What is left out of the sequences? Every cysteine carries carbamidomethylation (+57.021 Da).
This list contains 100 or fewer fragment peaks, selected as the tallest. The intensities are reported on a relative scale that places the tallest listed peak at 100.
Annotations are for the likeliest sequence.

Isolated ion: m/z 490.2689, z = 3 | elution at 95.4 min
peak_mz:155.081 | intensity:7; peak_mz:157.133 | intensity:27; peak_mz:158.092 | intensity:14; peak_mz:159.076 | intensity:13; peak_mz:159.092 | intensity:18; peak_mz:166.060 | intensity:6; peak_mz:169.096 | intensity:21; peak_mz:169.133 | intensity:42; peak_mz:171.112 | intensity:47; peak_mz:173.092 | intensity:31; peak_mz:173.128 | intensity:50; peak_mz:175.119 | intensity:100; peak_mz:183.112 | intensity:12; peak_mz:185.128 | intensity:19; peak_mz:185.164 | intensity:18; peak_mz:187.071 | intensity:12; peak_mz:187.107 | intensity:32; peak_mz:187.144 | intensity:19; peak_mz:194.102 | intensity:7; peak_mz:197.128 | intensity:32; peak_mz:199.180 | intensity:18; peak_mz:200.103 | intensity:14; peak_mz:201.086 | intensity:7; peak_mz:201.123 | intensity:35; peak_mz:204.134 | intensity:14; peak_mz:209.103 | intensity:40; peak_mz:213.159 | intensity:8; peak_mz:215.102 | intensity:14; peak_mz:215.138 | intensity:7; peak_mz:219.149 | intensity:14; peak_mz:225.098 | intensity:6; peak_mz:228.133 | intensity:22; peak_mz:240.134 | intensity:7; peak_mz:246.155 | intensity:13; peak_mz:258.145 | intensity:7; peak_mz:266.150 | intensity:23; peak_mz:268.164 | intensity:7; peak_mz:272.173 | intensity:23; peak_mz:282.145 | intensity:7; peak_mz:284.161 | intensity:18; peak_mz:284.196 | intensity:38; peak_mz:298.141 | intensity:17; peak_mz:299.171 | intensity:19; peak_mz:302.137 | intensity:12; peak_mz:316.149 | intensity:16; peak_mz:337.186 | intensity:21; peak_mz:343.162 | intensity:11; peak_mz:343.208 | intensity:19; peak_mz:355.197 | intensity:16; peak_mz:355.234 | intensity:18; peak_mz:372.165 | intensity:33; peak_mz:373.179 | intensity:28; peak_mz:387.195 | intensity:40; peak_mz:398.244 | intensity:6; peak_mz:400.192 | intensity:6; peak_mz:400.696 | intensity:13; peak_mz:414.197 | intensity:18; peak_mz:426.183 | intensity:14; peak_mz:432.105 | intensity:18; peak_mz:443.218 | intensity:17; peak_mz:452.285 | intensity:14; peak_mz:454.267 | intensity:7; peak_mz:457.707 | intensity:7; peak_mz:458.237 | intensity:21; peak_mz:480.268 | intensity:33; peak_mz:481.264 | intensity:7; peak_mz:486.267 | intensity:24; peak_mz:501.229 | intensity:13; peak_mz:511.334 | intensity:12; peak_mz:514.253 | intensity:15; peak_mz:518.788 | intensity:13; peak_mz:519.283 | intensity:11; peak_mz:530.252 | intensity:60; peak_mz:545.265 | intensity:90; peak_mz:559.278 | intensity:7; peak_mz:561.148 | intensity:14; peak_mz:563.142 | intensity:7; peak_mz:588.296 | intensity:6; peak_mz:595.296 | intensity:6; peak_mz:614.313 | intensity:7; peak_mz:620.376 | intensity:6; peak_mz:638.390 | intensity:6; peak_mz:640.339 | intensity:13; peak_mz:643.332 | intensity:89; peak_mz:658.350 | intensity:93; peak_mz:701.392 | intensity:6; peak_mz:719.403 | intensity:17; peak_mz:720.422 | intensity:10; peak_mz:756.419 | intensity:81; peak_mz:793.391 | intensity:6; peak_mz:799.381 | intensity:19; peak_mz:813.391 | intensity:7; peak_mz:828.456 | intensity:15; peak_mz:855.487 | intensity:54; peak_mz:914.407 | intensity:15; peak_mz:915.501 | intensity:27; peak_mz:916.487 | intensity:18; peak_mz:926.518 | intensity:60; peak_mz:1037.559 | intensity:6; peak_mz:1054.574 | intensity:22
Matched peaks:
| m/z | ion |
|---|---|
| 158.092 | y1-NH3 |
| 173.128 | a2 |
| 175.119 | y1 |
| 183.112 | b2-H2O |
| 201.123 | b2 |
| 284.196 | AVI internal |
| 298.141 | b3-H2O |
| 299.171 | VQA internal |
| 302.137 | SDV internal |
| 316.149 | b3 |
| 343.162 | DVQ internal |
| 414.197 | DVQA internal |
| 443.218 | y3 |
| 518.788 | y9-H2O^2 |
| 519.283 | y9-NH3^2 |
| 530.252 | y4 |
| 614.313 | b6 |
| 643.332 | y5 |
| 756.419 | y6 |
| 855.487 | y7 |
| 926.518 | y8 |
| 1037.559 | y9-NH3 |
| 1054.574 | y9 |
Putative peptide: LSDVQAVIISHMR - 99%
Modifications: none
Formula: C63H109N19O19S
Precursor mass error: -1.3 ppm
Explained intensity: 35%
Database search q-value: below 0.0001
Protein match: Aminotransferase, DegT/DnrJ/EryC1/StrS family (SPO1295, Q5LTW5)
Residues: 149-161
Taxon: Ruegeria pomeroyi
Precursor neutral mass: 1467.785 Da
Residues the ladder does not order: L1-S2, H11-M12
Probably co-isolated: AHYPAATTLLDGFDHAPR/4 at m/z 489.00, with b2 209.103, y2 272.173, y3 343.208, b3 372.165, y4 480.268, y5 595.296, y7 799.381, b8 813.391, y8 914.407

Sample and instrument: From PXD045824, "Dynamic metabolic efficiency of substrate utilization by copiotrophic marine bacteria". Species listed for the study: Alteromonas macleodii and Ruegeria pomeroyi DSS-3. The sample: strain: DSS-3; material: cells; medium: acetate. Digestion enzyme: trypsin. For these measurements the instrument was Orbitrap Fusion.